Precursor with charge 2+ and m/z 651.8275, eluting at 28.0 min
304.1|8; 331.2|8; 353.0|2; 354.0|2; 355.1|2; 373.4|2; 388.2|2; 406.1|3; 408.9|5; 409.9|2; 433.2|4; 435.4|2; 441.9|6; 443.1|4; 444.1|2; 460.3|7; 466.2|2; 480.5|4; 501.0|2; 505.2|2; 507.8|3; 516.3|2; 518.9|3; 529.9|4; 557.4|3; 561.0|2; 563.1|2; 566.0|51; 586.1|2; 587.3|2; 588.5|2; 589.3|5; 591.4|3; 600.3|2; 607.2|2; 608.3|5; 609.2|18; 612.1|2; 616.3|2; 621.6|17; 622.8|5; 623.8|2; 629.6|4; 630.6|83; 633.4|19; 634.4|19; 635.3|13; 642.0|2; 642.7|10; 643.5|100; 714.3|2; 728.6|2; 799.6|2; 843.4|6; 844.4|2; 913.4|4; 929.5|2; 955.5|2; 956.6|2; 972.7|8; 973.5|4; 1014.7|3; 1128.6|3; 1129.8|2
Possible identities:
* (carb)-EVTNAREEGVR - strong, 85%
* another sequence or form - very weak, 15%
Theoretical neutral mass: 1301.6324 Da
Matched intensity: 21%
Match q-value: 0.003
Observed mass: 1301.640 Da
Order not shown by the fragments: V2-N4, A5-R6, G9-V10
Annotation:
  331.2 y3+
  460.3 y4+
  589.3 y5+
  408.9 y7++
  566.0 y10++
  714.3 b6+
  843.4 b7+
  1128.6 b10+
  913.4 y8-NH3+
  642.7 prec-H2O++
  844.4 b7+ isotope

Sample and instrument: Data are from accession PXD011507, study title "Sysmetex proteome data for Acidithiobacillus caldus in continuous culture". The biological source of the sample is Acidithiobacillus caldus. Recorded for this sample: strain: DSM 8584; genome: GCF_000175575.2; setting: axenic continuous culture, 38 °C; medium: Mackintosh basal salt medium with 5 mM potassium tetrathionate, pH 2.0. Cleaved with trypsin. These are CID spectra acquired on LTQ Orbitrap Elite. Fragment masses are of low resolution, good to about 0.5 m/z.